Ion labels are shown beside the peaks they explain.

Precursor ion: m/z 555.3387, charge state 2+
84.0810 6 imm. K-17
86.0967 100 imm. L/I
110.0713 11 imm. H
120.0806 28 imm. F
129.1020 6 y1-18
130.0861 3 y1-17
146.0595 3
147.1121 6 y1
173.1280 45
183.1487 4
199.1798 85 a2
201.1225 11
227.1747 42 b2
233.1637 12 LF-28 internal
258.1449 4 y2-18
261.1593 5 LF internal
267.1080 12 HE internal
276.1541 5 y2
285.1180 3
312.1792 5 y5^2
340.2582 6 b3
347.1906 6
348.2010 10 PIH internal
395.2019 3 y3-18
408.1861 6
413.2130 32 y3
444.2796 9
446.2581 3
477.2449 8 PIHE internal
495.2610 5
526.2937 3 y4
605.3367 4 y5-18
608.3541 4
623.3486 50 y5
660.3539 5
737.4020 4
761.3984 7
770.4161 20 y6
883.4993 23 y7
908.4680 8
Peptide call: LILFPIHEK
Probability: 0.99
Molecular formula: C55H88N12O12; Precursor error: -1.5 ppm; Explained intensity: 80%; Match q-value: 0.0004; Observed mass: 1108.663 Da; Stretches of unproven order: none

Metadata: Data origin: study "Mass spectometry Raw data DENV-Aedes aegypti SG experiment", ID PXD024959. Organisms in this study: Aedes aegypti and Dengue virus. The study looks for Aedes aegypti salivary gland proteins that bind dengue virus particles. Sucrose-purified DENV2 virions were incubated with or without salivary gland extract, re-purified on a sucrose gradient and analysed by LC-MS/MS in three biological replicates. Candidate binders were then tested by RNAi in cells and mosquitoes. The protein sample was treated with trypsin for digestion.